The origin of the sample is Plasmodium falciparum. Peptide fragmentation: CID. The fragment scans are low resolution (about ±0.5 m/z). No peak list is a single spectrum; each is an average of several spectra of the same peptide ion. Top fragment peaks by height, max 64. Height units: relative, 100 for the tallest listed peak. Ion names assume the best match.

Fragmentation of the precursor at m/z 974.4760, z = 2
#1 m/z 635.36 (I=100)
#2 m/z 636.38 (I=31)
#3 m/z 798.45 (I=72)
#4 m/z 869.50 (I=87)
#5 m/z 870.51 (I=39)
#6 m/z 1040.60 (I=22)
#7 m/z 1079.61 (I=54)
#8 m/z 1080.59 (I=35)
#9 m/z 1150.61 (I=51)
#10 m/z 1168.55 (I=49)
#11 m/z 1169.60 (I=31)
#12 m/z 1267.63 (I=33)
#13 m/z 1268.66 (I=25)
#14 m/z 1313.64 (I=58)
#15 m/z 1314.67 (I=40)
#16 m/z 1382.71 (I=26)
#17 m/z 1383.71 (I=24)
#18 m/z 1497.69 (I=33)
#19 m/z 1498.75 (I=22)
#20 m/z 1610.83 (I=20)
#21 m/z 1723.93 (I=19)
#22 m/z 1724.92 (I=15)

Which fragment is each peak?
635.36 y5; 798.45 y6; 869.50 y7; 1168.55 y10; 1267.63 y11; 1382.71 y12; 1497.69 y13; 1610.83 y14; 1723.93 y15; 1079.61 b10; 1150.61 b11; 1313.64 b12; 636.38 y5 iso1; 870.51 y7 iso1; 1080.59 b10 iso1; 1169.60 y10 iso1; 1268.66 y11 iso1; 1314.67 b12 iso1; 1383.71 y12 iso1; 1498.75 y13 iso1; 1724.92 y15 iso1

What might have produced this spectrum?
HSLIDDVEAVAYPSFER (very high)

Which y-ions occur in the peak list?
y5, y6, y7, y10, y11, y12, y13, y14 and y15.

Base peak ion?
The annotation at m/z 635.36 is y5, which stands for the last 5 residues (PSFER), charge 1+.